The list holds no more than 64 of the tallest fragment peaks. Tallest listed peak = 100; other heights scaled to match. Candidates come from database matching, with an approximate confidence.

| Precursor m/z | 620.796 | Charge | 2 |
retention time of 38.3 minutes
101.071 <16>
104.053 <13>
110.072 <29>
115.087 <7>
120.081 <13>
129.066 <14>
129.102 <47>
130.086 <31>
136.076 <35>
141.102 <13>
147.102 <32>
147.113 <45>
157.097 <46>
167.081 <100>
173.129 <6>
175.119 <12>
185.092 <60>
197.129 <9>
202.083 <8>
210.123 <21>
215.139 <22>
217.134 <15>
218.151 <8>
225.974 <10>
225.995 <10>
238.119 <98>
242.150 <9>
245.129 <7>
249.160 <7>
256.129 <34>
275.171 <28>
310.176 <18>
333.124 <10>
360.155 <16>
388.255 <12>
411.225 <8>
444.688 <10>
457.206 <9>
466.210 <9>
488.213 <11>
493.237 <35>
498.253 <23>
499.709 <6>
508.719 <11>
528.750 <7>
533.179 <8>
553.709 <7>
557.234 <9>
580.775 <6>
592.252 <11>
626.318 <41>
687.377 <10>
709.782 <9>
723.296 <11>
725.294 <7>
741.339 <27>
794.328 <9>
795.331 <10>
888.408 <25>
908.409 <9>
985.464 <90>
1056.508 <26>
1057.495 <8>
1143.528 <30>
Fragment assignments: y1 = 147.113, y2 = 310.176, y3 = 411.225, y4 = 498.253, y6 = 626.318, y7 = 741.339, y8 = 888.408, y9 = 985.464, y9++ = 493.237, y10 = 1056.508, y10++ = 528.750, y11 = 1143.528, b2 = 185.092, b3 = 256.129, y1-H2O = 129.102, y1-NH3 = 130.086, b2-H2O = 167.081, b3-H2O = 238.119, a2 = 157.097, int GA-CO = 101.071, int GA = 129.066, int PF-CO = 217.134, int PF = 245.129, int PFD = 360.155, int PFDGA = 488.213, imm F = 120.081, imm Y = 136.076
Leading candidate: PSAPFDGASTYK
Conf.: 99%
Other contenders: nothing close
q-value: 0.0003 | From protein: Uncharacterized protein (CHLRE_14g613550v5, A0A2K3CXE3) | Location: 262-273 | Precursor neutral mass: 1239.577 Da | Order taken from the database: G7-A8

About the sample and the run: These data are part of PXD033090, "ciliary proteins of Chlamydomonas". Species sampled: Chlamydomonas reinhardtii. Recorded for this sample: strain: 21gr (CC-1690, mt+); genotype: wild type; material: cilia. Digestion was done with trypsin. Note that the data were acquired on Q Exactive HF with HCD fragmentation.